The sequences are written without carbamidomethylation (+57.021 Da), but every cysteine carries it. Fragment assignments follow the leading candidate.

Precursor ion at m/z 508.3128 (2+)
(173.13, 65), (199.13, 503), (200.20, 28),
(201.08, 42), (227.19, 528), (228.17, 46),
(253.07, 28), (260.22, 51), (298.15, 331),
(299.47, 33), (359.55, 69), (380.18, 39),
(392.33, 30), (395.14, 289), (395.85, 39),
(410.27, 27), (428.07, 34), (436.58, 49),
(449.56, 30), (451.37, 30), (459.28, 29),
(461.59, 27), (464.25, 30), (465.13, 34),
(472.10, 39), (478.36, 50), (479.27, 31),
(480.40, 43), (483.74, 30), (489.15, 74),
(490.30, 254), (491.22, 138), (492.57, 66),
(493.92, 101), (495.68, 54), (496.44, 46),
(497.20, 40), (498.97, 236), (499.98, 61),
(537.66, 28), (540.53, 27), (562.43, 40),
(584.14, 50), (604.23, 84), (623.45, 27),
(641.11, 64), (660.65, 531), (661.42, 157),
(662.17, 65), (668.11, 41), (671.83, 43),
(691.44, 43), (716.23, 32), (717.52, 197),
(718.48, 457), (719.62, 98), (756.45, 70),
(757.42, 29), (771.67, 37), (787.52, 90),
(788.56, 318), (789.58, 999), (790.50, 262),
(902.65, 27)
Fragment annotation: 260.22 (y2) | 718.48 (y6) | 789.58 (y7) | 902.65 (y8) | 227.19 (b2) | 298.15 (b3) | 395.14 (b4) | 756.45 (b7) | 604.23 (y5-NH3) | 623.45 (b6-H2O) | 199.13 (a2) | 719.62 (y6 iso1) | 757.42 (b7 iso1) | 790.50 (y7 iso1)
Ranked matches:
  IIAPVFN[Deamidated]LK	probable
Mods: deamidation on N7
Precursor error: -0.3 ppm
Matched intensity: 50%
Protein: Large ribosomal subunit protein uL4m (Tb11.02.3810, Q385G8)
Location: 5-13
Precursor neutral mass: 1014.611 Da
Residues whose order the peaks leave open: V5-N7, L8-K9

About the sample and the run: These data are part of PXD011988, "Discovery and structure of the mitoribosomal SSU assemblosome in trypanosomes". The biological material was derived from Trypanosoma brucei brucei TREU927. Sample details: strain: TREU927; material: affinity-purified mitoribosomal small subunit assembly intermediate. The proteins underwent trypsin digestion. MS used: LTQ Orbitrap Elite. Expect fragment mass errors of up to 0.5 m/z.